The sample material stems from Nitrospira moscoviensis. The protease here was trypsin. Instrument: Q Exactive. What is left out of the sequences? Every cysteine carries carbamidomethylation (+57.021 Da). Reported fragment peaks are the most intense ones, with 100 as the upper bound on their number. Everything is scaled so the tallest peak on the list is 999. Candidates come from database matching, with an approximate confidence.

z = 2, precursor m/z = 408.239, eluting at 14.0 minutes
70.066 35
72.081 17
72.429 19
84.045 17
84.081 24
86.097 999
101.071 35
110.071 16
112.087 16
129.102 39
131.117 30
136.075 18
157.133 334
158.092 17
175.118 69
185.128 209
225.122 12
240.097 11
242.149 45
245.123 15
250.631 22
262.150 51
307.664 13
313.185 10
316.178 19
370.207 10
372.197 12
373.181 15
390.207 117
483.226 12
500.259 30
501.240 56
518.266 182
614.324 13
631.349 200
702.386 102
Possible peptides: {"LALQQSR": "99%"}
PTMs: none; Monoisotopic mass: 814.4661 Da; Intensity explained: 92%; Species: Nitrospira moscoviensis; Neutral mass: 814.463 Da; Residues whose order the peaks leave open: none
Identified fragments: [(84.045, "immonium Q-NH3"), (86.097, "immonium L/I"), (101.071, "immonium Q"), (112.087, "immonium R-NH3"), (157.133, "a(2)"), (158.092, "y(1)-NH3"), (175.118, "y(1)"), (185.128, "b(2)"), (242.149, "int. LQ"), (245.123, "y(2)-NH3"), (250.631, "y(4)-H2O²⁺"), (262.150, "y(2)"), (307.664, "y(5)-NH3²⁺"), (313.185, "int. ALQ"), (316.178, "y(5)²⁺"), (370.207, "int. LQQ"), (372.197, "y(3)-H2O"), (373.181, "y(3)-NH3"), (390.207, "y(3)"), (500.259, "y(4)-H2O"), (501.240, "y(4)-NH3"), (518.266, "y(4)"), (614.324, "y(5)-NH3"), (631.349, "y(5)"), (702.386, "y(6)")]